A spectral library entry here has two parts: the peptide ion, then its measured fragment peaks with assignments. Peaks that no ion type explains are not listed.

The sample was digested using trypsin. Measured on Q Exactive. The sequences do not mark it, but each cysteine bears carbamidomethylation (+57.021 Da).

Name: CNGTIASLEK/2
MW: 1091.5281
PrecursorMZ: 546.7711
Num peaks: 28
84.0450 5 imm. E-H2O
84.0812 22 imm. K-NH3
86.0969 100 imm. L/I
102.0553 6 imm. E
129.1024 44 y(1)-H2O+
130.0862 20 y(1)-NH3+
133.0431 85 a(1)+
147.1127 38 y(1)+
173.1281 28 internal-SL-CO
187.1439 8 internal-TI-CO
201.1229 22 internal-SL
215.1381 4 internal-TI
258.0538 20 b(2)-NH3+
258.1451 7 y(2)-H2O+
275.0801 29 b(2)+
276.1556 20 y(2)+
315.0753 5 b(3)-NH3+
332.1009 4 b(3)+
389.2397 8 y(3)+
415.1413 5 b(4)-H2O+
416.1234 6 b(4)-NH3+
433.1504 6 b(4)+
476.2711 28 y(4)+
660.3922 33 y(6)+
761.4349 12 y(7)+
800.4587 5 y(8)-H2O+
818.4614 45 y(8)+
932.5099 6 y(9)+
Match confidence: firm

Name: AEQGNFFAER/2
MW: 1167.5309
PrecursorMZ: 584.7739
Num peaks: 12
158.0923 12 y(1)-NH3+
173.0925 75 a(2)+
175.1193 89 y(1)+
201.0874 43 b(2)+
375.2022 68 y(3)+
475.7316 18 y(8)-H2O++
522.2687 56 y(4)+
669.3362 49 y(5)+
783.3842 18 y(6)+
840.4047 100 y(7)+
951.4418 20 y(8)-NH3+
968.4618 70 y(8)+
Match confidence: firm

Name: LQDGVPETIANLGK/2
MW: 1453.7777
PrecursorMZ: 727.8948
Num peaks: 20
185.1282 6 internal-IA
187.1075 9 y(2)-NH3+
204.1355 6 y(2)+
215.1398 7 internal-TI
225.1228 8 b(2)-NH3+
227.1034 9 internal-PE
242.1496 33 b(2)+
244.0931 8 internal-QD
272.1239 31 internal-DGV
301.1136 6 internal-QDG
357.1745 6 b(3)+
397.1712 5 b(4)-NH3+
414.2014 5 b(4)+
431.2573 7 y(4)+
485.2703 20 y(5)-NH3+
502.2976 8 y(5)+
513.2673 6 b(5)+
925.4985 7 y(9)-NH3+
942.5274 100 y(9)+
1213.6439 20 y(12)+
Match confidence: firm